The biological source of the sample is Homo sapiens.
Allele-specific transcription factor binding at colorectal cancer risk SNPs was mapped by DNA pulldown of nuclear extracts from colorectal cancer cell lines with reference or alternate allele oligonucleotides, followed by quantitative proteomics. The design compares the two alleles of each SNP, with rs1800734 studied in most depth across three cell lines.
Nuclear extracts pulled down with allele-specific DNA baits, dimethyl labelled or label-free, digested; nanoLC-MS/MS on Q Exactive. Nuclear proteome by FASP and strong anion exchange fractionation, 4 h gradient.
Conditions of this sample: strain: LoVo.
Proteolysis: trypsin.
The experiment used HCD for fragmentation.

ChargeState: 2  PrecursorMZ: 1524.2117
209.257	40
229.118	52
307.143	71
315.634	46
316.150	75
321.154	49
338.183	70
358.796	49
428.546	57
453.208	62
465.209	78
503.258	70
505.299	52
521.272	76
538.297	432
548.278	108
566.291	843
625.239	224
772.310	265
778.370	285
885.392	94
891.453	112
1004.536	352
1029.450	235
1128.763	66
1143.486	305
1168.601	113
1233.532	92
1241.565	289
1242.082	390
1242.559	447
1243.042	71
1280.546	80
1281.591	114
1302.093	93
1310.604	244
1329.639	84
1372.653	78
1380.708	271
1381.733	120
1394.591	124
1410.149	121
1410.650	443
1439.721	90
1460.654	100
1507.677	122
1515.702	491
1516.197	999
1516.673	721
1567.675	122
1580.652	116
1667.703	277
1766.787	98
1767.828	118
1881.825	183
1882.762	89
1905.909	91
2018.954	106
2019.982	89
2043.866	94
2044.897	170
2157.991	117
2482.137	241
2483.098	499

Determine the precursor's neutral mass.
Neutral mass = 2 × (m/z − 1.00728) = 3046.409 Da.

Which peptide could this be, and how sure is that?
LDSLHPDLIYNVSWNHNGSLFC(+57.02)SAC(+57.02)K [secure, 99%]

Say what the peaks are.
229.118 is b_2, 307.143 is y_2, 316.150 is b_3, 338.183 is int SLH, 453.208 is int DSLH, 465.209 is y_4, 538.297 is a_5, 548.278 is b_5-18, 566.291 is b_5, 625.239 is y_5, 772.310 is y_6, 778.370 is b_7, 885.392 is y_7, 891.453 is b_8, 1004.536 is b_9, 1029.450 is y_9, 1143.486 is y_10, 1241.565 is y_21^2+, 1280.546 is y_11, 1380.708 is b_12, 1394.591 is y_12, 1410.149 is y_24^2+, 1515.702 is p-17^2+, 1516.197 is p-17^2+ isotope, 1580.652 is y_13, 1667.703 is y_14, 1766.787 is y_15, 2018.954 is b_17, 2043.866 is y_17, 2482.137 is y_21

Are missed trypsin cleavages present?
None were missed.

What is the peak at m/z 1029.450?
m/z 1029.450 is due to y_9, that is, the last 9 residues (GSLFCSACK), charge 1+.

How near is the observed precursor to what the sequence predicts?
Against the calculated m/z of 1524.2106, the error is +0.7 ppm.

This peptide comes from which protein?
Coronin-1B (CORO1B, Q9BR76), residues 171 to 196.